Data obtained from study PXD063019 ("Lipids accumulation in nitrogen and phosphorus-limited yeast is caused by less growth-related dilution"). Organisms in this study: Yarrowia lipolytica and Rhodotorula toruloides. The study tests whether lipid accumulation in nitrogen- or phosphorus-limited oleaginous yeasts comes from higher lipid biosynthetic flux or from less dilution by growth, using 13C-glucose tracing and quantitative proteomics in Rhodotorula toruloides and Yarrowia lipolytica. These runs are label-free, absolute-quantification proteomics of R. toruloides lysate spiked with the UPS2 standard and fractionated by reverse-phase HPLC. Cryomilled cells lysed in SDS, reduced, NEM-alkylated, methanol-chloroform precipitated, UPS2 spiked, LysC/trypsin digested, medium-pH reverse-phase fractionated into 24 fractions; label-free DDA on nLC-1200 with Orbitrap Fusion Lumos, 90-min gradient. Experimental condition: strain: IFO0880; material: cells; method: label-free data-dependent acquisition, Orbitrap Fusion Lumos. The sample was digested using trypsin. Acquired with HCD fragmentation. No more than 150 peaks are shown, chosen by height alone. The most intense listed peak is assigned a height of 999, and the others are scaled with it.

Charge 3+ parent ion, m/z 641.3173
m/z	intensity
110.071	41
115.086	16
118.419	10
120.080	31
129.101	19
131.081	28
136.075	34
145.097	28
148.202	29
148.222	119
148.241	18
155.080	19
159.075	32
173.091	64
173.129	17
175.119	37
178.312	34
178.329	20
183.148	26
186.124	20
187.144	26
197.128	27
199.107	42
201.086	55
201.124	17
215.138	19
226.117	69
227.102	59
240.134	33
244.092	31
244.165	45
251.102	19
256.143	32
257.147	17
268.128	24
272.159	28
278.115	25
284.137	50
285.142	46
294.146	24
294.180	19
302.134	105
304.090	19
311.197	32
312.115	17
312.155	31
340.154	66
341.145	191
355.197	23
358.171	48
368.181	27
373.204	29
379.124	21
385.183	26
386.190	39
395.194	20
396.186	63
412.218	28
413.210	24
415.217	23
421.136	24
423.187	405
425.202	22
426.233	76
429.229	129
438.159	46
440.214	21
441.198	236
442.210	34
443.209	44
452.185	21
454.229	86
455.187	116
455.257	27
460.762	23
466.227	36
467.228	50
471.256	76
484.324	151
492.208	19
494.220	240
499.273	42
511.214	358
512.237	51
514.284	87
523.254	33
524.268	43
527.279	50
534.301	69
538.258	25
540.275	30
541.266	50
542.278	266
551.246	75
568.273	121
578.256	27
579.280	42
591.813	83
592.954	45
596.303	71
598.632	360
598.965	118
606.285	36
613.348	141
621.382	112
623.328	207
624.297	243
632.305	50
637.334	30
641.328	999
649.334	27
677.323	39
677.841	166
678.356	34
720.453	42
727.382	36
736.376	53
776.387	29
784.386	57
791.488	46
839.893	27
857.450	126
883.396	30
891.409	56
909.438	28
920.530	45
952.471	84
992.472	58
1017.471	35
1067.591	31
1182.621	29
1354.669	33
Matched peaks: 175.119 y1 +R; 484.324 y4 +PVI; 621.382 y5 +H; 311.197 y5++; 720.453 y6 +V; 791.488 y7 +A; 920.530 y8 +E; 460.762 y8++; 1067.591 y9 +F; 534.301 y9++; 1182.621 y10 +D; 591.813 y10++; 649.334 y11++ +D; 1354.669 y12 +G; 677.841 y12++; 727.382 y13++ +V; 784.386 y14++ +N; 598.632 y16+++ +PE; 226.117 b3 +GAP; 568.273 b6 +ENV; 452.185 b5-NH3; 551.246 b6-NH3; 540.275 a6; 110.071 immonium H; 120.080 immonium F; 598.965 y16+++ isotope
Putative IDs:
1) GAPENVGDDFEAVHPVIR 0.99
PTMs: none; Chemical formula: C84H128N24O28; Monoisotopic mass: 1920.9330 Da; Precursor error: -1.5 ppm; Intensity explained: 21%; Bonds covered: 14 of 17; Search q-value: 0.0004; Source protein: Putative TfdA family taurine dioxygenase (FGENESH: predicted gene_16.78, A0A0K3CV70); Order not fixed by the main ion series: G1-A2, P15-I17